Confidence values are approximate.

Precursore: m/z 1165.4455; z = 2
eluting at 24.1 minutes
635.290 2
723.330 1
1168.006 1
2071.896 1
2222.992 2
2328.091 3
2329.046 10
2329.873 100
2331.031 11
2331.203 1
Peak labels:
635.290 y6
2329.873 precursor
Call: PC(cam)NPC(cam)ATTNASGSC(cam)C(cam)GPC(cam)GSSK [uncertain]

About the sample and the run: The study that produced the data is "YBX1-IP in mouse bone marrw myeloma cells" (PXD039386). Taxon: Mus musculus. Sample details: material: bone marrow myeloma cells; treatment: immunoprecipitation with anti-YBX1 antibody; extract: YBX1 immunoprecipitate, in-gel trypsin digest. Digestion was done with trypsin. The fragmentation method was CID, and the measurements were made on Q Exactive HF.